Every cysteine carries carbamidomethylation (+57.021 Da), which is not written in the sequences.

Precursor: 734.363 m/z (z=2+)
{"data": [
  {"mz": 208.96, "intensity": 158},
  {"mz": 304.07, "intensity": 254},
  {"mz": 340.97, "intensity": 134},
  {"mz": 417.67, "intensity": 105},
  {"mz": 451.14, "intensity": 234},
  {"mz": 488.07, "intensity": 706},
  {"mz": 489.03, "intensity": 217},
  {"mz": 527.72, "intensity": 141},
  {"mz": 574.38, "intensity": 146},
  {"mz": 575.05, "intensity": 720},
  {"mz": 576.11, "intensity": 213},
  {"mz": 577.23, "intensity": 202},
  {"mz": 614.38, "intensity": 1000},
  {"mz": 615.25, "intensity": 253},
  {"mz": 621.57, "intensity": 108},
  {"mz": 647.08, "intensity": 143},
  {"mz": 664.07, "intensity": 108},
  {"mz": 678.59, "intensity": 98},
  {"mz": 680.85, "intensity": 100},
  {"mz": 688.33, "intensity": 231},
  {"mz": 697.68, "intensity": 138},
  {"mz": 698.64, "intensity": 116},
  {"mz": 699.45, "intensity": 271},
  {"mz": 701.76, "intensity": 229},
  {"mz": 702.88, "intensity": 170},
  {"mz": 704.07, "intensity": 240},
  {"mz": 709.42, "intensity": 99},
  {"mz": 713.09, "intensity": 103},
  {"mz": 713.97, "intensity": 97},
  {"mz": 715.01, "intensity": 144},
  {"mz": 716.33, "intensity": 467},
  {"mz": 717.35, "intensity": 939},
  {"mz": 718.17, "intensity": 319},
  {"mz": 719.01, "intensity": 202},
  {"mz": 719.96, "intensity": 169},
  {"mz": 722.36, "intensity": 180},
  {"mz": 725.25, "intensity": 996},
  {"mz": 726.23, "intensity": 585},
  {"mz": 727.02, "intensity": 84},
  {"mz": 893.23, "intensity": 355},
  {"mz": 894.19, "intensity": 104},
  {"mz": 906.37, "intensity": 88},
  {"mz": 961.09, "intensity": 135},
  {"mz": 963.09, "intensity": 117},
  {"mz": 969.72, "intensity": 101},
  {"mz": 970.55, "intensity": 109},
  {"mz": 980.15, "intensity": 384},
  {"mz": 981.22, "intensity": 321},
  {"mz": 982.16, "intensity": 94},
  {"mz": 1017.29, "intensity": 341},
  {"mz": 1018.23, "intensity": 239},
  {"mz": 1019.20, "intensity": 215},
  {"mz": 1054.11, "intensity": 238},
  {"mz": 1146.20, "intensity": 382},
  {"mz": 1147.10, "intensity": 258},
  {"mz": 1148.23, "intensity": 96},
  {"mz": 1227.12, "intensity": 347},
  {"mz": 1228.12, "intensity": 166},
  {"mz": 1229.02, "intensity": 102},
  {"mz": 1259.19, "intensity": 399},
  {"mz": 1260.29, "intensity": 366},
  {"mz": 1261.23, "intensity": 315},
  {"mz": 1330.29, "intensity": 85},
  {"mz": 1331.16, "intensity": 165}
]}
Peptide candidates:
- HAIESNQLSPTDR | 99%
Mods: none
Elemental formula: C60H98N20O23
Monoisotopic mass: 1466.7114 Da
Bond coverage: 7 of 12
Precursor neutral mass: 1466.711 Da
Order not fixed by the main ion series: S5-Q7, P10-R13
Peak annotations: [(208.96, "b2"), (304.07, "b3-H2O"), (451.14, "b4"), (488.07, "y4"), (489.03, "y4+i"), (575.05, "y5"), (576.11, "y5+i"), (688.33, "y6"), (725.25, "precursor-H2O(2+)"), (893.23, "b8"), (894.19, "b8+i"), (980.15, "b9"), (1017.29, "y9"), (1018.23, "y9+i"), (1146.20, "y10"), (1147.10, "y10+i"), (1259.19, "y11"), (1260.29, "y11+i"), (1330.29, "y12")]

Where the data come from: The digestion used trypsin. For these spectra the fragmentation method was CID. MS2 resolution: low (0.5 m/z tolerance).